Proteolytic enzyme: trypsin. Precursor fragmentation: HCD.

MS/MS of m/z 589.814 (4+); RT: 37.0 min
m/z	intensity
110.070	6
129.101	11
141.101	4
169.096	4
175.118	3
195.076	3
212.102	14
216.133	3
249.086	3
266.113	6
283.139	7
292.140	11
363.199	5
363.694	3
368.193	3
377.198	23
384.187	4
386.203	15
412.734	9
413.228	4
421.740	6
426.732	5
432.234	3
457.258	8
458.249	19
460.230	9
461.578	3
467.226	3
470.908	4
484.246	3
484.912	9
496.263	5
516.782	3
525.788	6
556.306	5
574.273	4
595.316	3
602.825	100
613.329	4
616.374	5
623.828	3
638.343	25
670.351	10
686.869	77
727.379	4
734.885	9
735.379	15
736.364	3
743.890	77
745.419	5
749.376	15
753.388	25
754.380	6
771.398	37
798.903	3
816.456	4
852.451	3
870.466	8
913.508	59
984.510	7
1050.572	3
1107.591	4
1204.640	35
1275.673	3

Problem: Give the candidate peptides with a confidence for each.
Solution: ASKPTANTVNPAPGHPAEGSLAIR (99%)

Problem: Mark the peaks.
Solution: 175.118 -> y1; 616.374 -> y6; 745.419 -> y7; 816.456 -> y8; 913.508 -> y9; 457.258 -> y9++; 1050.572 -> y10; 525.788 -> y10++; 1107.591 -> y11; 1204.640 -> y12; 602.825 -> y12++; 1275.673 -> y13; 638.343 -> y13++; 686.869 -> y14++; 458.249 -> y14+++; 743.890 -> y15++; 496.263 -> y15+++; 556.306 -> b6; 670.351 -> b7; 771.398 -> b8; 386.203 -> b8++; 870.466 -> b9; 984.510 -> b10; 516.782 -> y10-H2O++; 734.885 -> y15-H2O++; 735.379 -> y15-NH3++; 753.388 -> b8-H2O; 377.198 -> b8-H2O++; 852.451 -> b9-H2O; 426.732 -> b9-H2O++; 484.246 -> b10-NH3++; 141.101 -> PA-CO internal; 169.096 -> PA internal; 212.102 -> NP internal; 216.133 -> SK internal; 283.139 -> NPA internal; 292.140 -> PGH internal; 384.187 -> PTAN internal; 460.230 -> PAPGH internal; 110.070 -> imm(H)

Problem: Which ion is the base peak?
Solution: The signal at m/z 602.825 corresponds to y12++, namely the last 12 residues (PGHPAEGSLAIR), charge 2+.

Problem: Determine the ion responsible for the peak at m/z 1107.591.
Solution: The peak at m/z 1107.591 is y11: the last 11 residues (GHPAEGSLAIR), charge 1+.

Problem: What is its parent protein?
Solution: Chloride channel proteink (Rt10032_c08g3580, A0A511KGS0, Rhodotorula toruloides), residues 58 to 81 (not unique: other genes encoding it, 2).

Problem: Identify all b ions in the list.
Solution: b6, b7, b8, b9 and b10.